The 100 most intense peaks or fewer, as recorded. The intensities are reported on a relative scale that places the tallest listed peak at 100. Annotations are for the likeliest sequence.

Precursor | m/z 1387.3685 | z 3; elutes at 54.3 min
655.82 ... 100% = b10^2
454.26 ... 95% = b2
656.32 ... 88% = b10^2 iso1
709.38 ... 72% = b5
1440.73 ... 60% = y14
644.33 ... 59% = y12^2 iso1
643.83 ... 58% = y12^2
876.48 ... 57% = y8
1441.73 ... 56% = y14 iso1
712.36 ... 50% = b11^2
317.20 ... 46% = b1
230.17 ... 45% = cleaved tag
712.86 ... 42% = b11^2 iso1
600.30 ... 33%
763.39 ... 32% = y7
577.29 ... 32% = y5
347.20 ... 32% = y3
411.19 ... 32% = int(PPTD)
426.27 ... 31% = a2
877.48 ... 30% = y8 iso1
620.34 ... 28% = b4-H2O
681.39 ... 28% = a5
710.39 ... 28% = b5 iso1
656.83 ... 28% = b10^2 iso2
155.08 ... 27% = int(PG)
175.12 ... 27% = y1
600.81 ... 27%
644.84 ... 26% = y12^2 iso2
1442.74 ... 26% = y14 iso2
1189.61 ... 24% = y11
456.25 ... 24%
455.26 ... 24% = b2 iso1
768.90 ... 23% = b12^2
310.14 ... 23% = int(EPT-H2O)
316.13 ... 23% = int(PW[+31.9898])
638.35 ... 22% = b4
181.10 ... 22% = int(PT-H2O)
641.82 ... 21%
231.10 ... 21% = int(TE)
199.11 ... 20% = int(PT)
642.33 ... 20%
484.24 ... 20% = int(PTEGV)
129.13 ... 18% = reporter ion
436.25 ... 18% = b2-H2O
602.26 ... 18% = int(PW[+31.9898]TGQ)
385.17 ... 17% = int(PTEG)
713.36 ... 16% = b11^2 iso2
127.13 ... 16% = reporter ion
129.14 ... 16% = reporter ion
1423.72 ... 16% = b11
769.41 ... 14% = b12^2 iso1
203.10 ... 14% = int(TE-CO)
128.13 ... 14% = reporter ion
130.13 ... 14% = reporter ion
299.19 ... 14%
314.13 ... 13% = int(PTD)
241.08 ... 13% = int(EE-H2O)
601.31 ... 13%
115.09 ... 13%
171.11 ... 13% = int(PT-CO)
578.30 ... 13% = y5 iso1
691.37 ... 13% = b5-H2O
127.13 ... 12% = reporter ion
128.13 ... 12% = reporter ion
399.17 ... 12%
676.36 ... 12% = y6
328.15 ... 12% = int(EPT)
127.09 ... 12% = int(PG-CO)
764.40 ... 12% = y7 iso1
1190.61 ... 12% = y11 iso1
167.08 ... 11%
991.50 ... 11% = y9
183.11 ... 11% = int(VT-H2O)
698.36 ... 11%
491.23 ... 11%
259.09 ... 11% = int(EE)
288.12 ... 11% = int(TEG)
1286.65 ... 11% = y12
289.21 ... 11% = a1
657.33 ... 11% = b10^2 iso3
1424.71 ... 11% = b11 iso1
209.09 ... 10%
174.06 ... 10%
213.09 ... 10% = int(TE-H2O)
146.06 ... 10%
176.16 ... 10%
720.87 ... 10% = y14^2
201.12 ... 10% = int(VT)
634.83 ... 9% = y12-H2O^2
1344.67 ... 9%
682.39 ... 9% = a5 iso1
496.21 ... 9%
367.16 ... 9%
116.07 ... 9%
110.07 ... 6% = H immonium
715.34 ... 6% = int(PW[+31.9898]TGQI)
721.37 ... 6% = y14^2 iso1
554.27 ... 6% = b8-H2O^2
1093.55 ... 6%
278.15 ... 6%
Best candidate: [+229.1629]-SHPSAPW[+31.9898]TGQIIVTEEEPTEGVIPGPPTDLSVTEATR
Certainty: 85%
Lower-ranked matches: nothing close
Modified residues: a TMT 6/10/11-plex tag on the N-terminus and dioxidation on W7
Formula: C179[13C]4H288N45[15N]O64
Mass error: +0.9 ppm
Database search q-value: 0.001
Neutral mass: 4159.084 Da
Residues whose order the peaks leave open: P3-S4, P6-Q10, V13-I23, P24-G25, P27-T28, T33-E34, A35-T36

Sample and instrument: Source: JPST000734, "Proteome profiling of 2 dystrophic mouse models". The biological source of the sample is Mus musculus. Muscle cryosections lysed in SDS, filter-aided digestion with trypsin, TMT10plex labelling, IPG-IEF pH 3.7-4.9 peptide fractionation; nanoLC C18 with DMSO/formic acid gradient, Q Exactive data-dependent top-5 HCD. Conditions of this sample: strain: C57BL/6 background; material: tibialis anterior muscle; health: mixed: healthy and Duchenne muscular dystrophy models; time: 16 weeks of age; multiplexed genotypes: wild type, mdx, mdx52 (3 mice each); fraction: IEF fraction 29. The peptides result from digestion with trypsin. For these measurements the instrument was Q Exactive and fragmentation was done by HCD.